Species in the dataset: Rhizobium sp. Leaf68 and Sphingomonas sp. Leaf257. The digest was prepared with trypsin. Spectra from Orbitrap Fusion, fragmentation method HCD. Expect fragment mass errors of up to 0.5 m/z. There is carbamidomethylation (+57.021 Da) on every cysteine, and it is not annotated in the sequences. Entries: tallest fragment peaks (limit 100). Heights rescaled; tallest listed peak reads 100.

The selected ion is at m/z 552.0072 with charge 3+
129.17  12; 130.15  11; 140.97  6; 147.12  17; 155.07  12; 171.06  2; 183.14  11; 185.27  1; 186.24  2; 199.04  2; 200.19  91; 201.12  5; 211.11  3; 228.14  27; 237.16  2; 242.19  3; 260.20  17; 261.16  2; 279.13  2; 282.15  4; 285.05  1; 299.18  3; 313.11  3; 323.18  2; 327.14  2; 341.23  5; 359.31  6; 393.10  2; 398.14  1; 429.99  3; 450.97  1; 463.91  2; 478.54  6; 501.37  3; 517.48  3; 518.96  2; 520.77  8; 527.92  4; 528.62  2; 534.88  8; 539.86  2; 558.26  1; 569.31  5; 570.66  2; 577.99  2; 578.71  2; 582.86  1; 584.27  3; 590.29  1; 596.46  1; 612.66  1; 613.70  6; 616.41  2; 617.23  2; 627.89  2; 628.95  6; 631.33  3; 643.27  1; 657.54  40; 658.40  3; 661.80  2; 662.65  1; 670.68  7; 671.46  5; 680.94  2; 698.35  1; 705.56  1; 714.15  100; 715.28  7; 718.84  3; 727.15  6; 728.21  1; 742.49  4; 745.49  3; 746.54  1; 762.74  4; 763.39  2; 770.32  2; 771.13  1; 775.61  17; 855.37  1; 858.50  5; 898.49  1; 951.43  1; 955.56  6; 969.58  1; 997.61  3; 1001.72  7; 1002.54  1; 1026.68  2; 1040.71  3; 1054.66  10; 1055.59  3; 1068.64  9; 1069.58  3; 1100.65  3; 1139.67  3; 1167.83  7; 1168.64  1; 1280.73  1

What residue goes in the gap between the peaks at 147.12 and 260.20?
The spacing of 113.08 matches leucine or isoleucine (L/I), whose residue mass is 113.08.

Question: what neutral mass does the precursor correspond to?
Computed: 1653.000 Da. Method: (m/z − 1.00728) × 3.

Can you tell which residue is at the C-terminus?
Lysine, K.

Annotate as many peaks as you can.
- y1 +K, 147.12
- y2 +I, 260.20
- y3 +V, 359.31
- y5 +PI, 569.31
- y8 +FRE, 1001.72
- y8 2+, 501.37
- y9 +V, 1100.65
- y11 2+ +GV, 628.95
- y12 2+ +G, 657.54
- y13 2+ +L, 714.15
- b2 +NI, 228.14
- y1-H2O, 129.17
- y2-H2O, 242.19
- b2-NH3, 211.11
- b10-NH3, 1068.64
- b14-H2O 2+, 745.49
- a2, 200.19
- y8 iso1, 1002.54
- b10-NH3 iso1, 1069.58

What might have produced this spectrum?
NILGGVVFREPIVIK, very high

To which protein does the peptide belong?
Isocitrate dehydrogenase [NADP] (N4G62_18210, A0ABU5LVK1, Sphingomonas sanguinis), residues 101 to 115 (other genes whose proteins hold it: 4).

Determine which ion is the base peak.
That's y13 2+ at m/z 714.15, in other words the last 13 residues (LGGVVFREPIVIK), charge 2+.

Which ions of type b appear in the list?
b2.

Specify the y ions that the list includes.
y1, y2, y3, y5, y8, y9, y11, y12 and y13.